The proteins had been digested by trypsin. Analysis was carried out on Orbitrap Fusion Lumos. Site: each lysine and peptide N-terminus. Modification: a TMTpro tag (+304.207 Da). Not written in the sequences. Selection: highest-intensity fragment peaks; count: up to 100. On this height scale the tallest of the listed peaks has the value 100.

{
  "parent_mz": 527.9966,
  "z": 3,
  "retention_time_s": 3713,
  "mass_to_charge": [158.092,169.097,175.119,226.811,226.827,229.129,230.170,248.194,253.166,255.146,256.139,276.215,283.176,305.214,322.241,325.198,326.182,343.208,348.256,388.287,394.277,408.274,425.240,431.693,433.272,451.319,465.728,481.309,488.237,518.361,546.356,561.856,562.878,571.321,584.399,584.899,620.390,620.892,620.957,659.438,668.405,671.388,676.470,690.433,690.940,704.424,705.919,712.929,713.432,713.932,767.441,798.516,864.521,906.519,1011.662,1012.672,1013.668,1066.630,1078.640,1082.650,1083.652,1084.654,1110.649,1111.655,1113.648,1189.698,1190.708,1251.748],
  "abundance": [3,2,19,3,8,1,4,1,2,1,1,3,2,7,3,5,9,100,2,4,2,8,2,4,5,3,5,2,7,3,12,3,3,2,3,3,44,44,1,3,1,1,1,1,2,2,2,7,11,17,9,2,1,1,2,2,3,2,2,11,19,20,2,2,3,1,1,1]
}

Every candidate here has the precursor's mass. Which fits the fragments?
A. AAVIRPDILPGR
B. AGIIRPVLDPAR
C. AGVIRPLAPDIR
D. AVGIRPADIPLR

B, sequence AGIIRPVLDPAR.

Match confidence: very strong, 99%
Identified fragments:
- 158.092: y1-NH3
- 169.097: int(PA)
- 175.119: y1
- 229.129: y2-NH3
- 305.214: whole tag
- 325.198: y3-H2O
- 326.182: y3-NH3
- 343.208: y3
- 348.256: a1
- 408.274: b5^2+
- 425.240: int(PVLD)
- 433.272: b2
- 518.361: a3
- 546.356: b3
- 562.878: b8^2+
- 571.321: y5
- 620.390: b9^2+
- 620.892: b9^2+ M+1
- 659.438: b4
- 767.441: y7
- 798.516: b5-NH3
- 906.519: y8-NH3
- 1011.662: b7
- 1189.698: y11-NH3
- 1190.708: y11-NH3 M+1